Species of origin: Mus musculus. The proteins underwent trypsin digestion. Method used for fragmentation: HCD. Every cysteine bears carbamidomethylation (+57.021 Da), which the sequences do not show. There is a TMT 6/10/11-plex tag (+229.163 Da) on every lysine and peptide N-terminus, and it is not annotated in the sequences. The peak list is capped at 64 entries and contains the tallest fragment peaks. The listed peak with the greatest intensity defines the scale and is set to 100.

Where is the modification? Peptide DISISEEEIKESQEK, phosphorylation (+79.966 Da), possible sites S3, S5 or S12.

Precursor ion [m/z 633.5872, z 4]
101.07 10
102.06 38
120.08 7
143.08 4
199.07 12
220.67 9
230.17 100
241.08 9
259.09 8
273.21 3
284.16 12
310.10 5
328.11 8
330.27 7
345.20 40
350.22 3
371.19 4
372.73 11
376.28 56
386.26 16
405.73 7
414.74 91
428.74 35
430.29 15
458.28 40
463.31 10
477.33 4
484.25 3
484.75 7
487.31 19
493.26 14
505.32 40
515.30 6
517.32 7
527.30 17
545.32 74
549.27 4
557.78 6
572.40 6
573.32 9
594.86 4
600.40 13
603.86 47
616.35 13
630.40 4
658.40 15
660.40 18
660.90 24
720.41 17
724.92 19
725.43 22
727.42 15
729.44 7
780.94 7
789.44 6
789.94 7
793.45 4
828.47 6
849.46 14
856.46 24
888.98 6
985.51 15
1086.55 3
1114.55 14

With the modification on S5 there is a fit to b3 at 545.32 and b4 at 658.40; with it on S3 there is not. y6²⁺ at 603.86, y7²⁺ at 660.40 and y8²⁺ at 724.92 can be matched with the modification on S5, but not with it on S12. DISIS[Phospho]EEEIKESQEK, modified at S5.

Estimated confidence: firm
Fragment matches:
y1 376.28
y2 505.32
y4 720.41
y5 849.46
y6²⁺ 603.86
y7²⁺ 660.40
y8²⁺ 724.92
y9²⁺ 789.44
b1 345.20
b2 458.28
b3 545.32
b4 658.40
y2-H2O 487.31
y3-NH3 616.35
y6-H2O²⁺ 594.86
y9-NH3²⁺ 780.94
b3-H2O 527.30
b5-H3PO4 727.42
b6-H3PO4 856.46
b7-H3PO4 985.51
b8-H3PO4 1114.55
a2 430.29
a3 517.32
a4 630.40
internal EE-H2O 241.08
internal EE 259.09
internal EIK 600.40
internal EEIK 729.44
imm(Q) 101.07
imm(E) 102.06
intact tag 230.17
y7²⁺ 13C 660.90
y8²⁺ 13C 725.43
y9²⁺ 13C 789.94